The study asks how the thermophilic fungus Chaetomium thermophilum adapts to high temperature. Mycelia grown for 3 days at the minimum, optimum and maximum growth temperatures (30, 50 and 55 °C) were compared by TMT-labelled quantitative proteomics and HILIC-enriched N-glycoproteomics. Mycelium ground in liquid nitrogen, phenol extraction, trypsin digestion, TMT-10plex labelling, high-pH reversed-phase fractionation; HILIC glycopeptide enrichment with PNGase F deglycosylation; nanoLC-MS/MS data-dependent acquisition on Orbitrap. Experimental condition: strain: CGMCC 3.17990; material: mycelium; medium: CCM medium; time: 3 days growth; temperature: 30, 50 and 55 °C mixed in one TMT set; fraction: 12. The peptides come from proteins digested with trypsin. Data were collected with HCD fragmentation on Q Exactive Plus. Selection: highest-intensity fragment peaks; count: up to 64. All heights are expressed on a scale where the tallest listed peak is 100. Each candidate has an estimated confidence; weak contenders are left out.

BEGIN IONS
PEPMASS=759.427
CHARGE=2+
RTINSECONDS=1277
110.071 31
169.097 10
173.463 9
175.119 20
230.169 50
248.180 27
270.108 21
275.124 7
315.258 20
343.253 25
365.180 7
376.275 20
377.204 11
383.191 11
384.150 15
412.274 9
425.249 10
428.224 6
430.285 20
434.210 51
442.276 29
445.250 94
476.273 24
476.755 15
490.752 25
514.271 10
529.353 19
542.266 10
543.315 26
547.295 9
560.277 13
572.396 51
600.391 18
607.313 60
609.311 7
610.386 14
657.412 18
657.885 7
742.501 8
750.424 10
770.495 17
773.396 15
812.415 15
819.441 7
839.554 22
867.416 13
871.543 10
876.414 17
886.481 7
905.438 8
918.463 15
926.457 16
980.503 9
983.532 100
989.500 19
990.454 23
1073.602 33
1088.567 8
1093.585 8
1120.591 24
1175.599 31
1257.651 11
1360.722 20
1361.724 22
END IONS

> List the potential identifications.
[TMT6plex]-ISVAGITSDNVGR
Confidence: 0.99

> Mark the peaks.
y1 = 175.119, cleaved tag = 230.169, a1 = 315.258, b1 = 343.253, b2-H2O = 412.274, y4-NH3 = 428.224, b2 = 430.285, y4 = 445.250, b3 = 529.353, y5-H2O = 542.266, y5 = 560.277, a4 = 572.396, b4 = 600.391, b5 = 657.412, a6 = 742.501, p-H2O++ = 750.424, b6 = 770.495, b7 = 871.543, y9 = 918.463, y10 = 989.500, b9 = 1073.602, y11 = 1088.567, y12 = 1175.599

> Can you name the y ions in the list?
y1, y4, y5, y9, y10, y11 and y12.

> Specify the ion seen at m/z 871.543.
m/z 871.543 corresponds to b7, i.e. the first 7 residues (ISVAGIT), charge 1+.

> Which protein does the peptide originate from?
Aspartate aminotransferase (CTHT_0000600, G0RYU4, Chaetomium thermophilum), residues 399 to 411.